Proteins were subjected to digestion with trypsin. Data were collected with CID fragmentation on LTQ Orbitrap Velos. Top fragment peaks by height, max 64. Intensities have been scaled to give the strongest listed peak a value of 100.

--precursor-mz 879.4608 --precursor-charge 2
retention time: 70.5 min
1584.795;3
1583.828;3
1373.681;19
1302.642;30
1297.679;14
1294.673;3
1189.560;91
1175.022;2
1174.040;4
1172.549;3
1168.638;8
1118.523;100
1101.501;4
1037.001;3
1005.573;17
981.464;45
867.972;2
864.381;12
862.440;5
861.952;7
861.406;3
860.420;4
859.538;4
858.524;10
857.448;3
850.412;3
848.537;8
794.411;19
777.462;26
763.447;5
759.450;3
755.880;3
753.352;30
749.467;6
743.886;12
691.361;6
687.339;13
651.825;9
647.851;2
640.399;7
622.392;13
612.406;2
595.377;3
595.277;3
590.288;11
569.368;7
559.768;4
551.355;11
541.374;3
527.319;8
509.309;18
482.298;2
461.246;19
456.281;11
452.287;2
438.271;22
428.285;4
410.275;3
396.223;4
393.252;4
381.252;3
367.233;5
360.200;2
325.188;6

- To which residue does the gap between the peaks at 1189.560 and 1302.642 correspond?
  The peaks are 113.082 apart, matching leucine or isoleucine (L/I) with residue mass 113.084.

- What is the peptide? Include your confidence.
  GITIAIAHVEYQ[Deamidated]TANR, 99%

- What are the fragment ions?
  360.200 = y3 | 367.233 = b4-H2O | 428.285 = a5 | 438.271 = b5-H2O | 456.281 = b5 | 461.246 = y4 | 541.374 = a6 | 551.355 = b6-H2O | 559.768 = y9++ | 569.368 = b6 | 590.288 = y5 | 612.406 = a7 | 622.392 = b7-H2O | 640.399 = b7 | 651.825 = y11++ | 687.339 = y12++ | 743.886 = y13++ | 749.467 = a8 | 753.352 = y6 | 759.450 = b8-H2O | 777.462 = b8 | 794.411 = y14++ | 858.524 = b9-H2O | 864.381 = y7-H2O | 981.464 = y8 | 1005.573 = b10 | 1101.501 = y9-NH3 | 1118.523 = y9 | 1168.638 = b11 | 1189.560 = y10 | 1297.679 = b12 | 1302.642 = y11 | 1373.681 = y12

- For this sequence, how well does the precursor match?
  Theoretical m/z = 879.4627, thus error = -2.1 ppm.

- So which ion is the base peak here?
  m/z 1118.523, ion y9, the last 9 residues (HVEYQTANR), charge 1+.